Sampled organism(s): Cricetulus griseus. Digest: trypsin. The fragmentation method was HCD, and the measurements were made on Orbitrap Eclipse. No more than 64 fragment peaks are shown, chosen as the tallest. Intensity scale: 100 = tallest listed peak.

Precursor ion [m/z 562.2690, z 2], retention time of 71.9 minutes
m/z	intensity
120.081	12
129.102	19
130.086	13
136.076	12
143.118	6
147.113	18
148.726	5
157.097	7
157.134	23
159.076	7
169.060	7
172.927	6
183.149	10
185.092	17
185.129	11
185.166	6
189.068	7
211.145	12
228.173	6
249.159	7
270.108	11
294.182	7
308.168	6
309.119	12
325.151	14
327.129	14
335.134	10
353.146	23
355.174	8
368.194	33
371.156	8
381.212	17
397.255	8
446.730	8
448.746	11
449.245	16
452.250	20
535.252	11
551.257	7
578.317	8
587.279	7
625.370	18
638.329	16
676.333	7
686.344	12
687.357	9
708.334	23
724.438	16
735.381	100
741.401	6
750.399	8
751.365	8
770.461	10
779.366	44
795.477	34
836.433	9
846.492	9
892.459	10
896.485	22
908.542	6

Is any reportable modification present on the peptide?
Negative.

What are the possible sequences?
  EGTTPWASFK, highly likely

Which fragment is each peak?
  147.113 y1
  294.182 y2
  381.212 y3
  452.250 y4
  638.329 y5
  735.381 y6
  368.194 y6^2+
  836.433 y7
  129.102 y1-18
  130.086 y1-17
  169.060 b2-18
  270.108 b3-18
  371.156 b4-18
  159.076 a2
  355.174 internal PWA
  120.081 imm. F
Likely interfering peptide: HGLPSSEAIAVVEHIK/3 at m/z 562.98, with y3 397.255, y5 625.370, b7 708.334, y6 724.438, b8 779.366, y7 795.477